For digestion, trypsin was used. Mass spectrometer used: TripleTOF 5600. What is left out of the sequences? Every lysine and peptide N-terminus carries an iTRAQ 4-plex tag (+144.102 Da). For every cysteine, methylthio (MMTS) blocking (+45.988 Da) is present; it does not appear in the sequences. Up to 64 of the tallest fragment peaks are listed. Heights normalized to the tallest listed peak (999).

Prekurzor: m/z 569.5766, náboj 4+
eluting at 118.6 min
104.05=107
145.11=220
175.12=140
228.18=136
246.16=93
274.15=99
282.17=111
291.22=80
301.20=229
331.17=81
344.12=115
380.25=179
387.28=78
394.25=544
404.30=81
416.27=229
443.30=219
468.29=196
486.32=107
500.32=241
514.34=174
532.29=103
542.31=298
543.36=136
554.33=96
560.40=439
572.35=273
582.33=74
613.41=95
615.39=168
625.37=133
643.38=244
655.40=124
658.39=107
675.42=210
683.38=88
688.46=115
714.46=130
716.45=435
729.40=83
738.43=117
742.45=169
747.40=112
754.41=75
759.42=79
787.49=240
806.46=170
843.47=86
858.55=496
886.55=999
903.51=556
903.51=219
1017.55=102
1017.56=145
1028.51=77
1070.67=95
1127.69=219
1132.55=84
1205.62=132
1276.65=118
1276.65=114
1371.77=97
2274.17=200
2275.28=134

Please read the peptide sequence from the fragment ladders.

At charge 4+, a precursor m/z of 569.5766 gives a neutral mass of 2274.277 Da.

For the y series, read from the C-terminus and start from water plus a proton (19.018):
y1 175.12: +156.10 = R
y3 560.40: +385.28 = maybe K(+144.10) + L/I; order not shown
y4 675.42: +115.02 = D
y5 806.46: +131.04 = M
y6 903.51: +97.05 = P
y7 1017.56: +114.05 = N
y9 1205.62: +188.06 = maybe G + M, or S + T; order not shown
y10 1276.65: +71.03 = A
Last y ion to MH+: 998.63 = an unassigned stretch

Reading from the N-terminal end, the b series starts at a proton (1.007):
b1 274.15: +273.14 = E with the terminal +144.10
b2 331.17: +57.02 = G
b4 716.45: +385.28 = maybe K(+144.10) + L/I; order not shown
b5 787.49: +71.04 = A
b6 886.55: +99.06 = V
b8 1070.67: +184.12 = maybe A + L/I; order not shown
b9 1127.69: +57.02 = G

Joining the ladders at b 886.55 and y 1276.65: 113.09 = L/I
Joining the ladders at b 1127.69 and y 1017.56: 131.04 = M

Partial sequence: EG[gap 385.28]AVLAGMNPMD[gap 385.28]R. Read L as L or I.

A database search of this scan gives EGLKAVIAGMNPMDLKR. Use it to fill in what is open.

Gap 385.28 -> LK(+144.10) (385.281)
Gap 385.28 -> LK(+144.10) (385.281)
Calculated mass 2274.292 Da; observed 2274.277 Da.

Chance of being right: 99%
Assignments:
886.55  b6
394.25  b5^2
560.40  y3
716.45  b4
500.32  b7^2
787.49  b5
145.11  intact tag
903.51  y6
1127.69  b9
675.42  y4
806.46  y5
1017.56  y7
175.12  y1
2275.28  prec
1205.62  y9
344.12  int(PMD)
688.46  a4
1276.65  y10
104.05  immonium M
658.39  y4-NH3
274.15  b1
1070.67  b8
246.16  a1
729.40  int(PMDLK)
331.17  b2